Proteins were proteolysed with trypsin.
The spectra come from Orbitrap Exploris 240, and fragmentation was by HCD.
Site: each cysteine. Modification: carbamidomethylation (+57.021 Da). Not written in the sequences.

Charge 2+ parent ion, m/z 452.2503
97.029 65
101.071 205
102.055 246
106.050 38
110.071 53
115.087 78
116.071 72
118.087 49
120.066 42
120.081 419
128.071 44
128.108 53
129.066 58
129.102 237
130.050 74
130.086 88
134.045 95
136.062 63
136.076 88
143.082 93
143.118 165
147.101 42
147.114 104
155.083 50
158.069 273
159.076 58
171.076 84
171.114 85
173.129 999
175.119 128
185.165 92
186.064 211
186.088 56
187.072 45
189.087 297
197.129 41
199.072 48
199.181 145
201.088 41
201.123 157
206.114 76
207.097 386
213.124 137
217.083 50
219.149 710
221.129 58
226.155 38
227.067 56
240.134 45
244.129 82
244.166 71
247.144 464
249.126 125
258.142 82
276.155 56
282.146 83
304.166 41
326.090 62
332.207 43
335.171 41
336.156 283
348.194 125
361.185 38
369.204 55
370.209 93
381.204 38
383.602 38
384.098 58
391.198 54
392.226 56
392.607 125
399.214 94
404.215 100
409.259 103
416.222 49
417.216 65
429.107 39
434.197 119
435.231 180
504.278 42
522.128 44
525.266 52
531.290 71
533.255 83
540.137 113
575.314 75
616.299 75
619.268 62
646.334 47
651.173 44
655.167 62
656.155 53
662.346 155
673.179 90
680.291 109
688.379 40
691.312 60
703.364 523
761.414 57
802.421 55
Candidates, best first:
- AAVSAIESR	highly likely, 90%
Modifications: none; Formula: C37H66N12O14; Calculated mass: 902.4821 Da; Precursor mass error: +4.3 ppm; Share of listed intensity explained: 8%; Bond coverage: 5 of 8; Observed mass: 902.486 Da; Order not fixed by the main ion series: I6-S8
Fragment matches:
mz,ion
102.055,E immonium
115.087,a2
143.082,b2
175.119,y1
244.129,y4-NH3++
504.278,y4
575.314,y5
662.346,y6
761.414,y7